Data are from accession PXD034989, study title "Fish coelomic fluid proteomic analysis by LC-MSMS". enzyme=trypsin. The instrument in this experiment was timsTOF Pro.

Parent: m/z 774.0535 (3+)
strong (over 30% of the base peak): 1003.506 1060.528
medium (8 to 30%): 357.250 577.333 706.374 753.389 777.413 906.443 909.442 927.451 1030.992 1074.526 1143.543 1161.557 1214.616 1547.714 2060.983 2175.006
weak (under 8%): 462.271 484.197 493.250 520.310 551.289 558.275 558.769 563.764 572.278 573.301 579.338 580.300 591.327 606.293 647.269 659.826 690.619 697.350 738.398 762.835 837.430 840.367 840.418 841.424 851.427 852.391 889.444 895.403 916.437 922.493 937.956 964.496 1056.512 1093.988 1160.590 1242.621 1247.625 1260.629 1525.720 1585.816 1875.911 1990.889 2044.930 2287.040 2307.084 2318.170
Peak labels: 357.250 (y(3) +PLK), 520.310 (y(4) +Y), 577.333 (y(5) +G), 706.374 (y(6) +E), 777.413 (y(7) +A), 906.443 (y(8) +E), 1003.506 (y(9) +P), 1060.528 (y(10) +G), 580.300 (y(11)++ +V), 697.350 (y(13)++ +FS), 462.271 (b(4)), 753.389 (b(6) +QY), 840.418 (b(7) +S), 927.451 (b(8) +S), 1074.526 (b(9) +F), 1161.557 (b(10) +S), 1260.629 (b(11) +V), 2060.983 (b(19)), 1030.992 (b(19)++), 493.250 (y(9)-H2O++), 2175.006 (y(20)-NH3), 573.301 (b(5)-NH3), 909.442 (b(8)-H2O), 1056.512 (b(9)-H2O), 1143.543 (b(10)-H2O), 572.278 (b(10)-H2O++), 1242.621 (b(11)-H2O), 1525.720 (b(14)-H2O), 647.269 (int PEAEGY), 841.424 (b(7) 13C)
Assignment: KVYAQYSSFSVGPEAEGYPLK - 99%
Modifications: none | Mass error: -1.6 ppm | Matched intensity: 76% | Bonds covered: 15 of 20 | Measured neutral mass: 2319.139 Da | Order taken from the database: K1-A4, Q5-Y6, L20-K21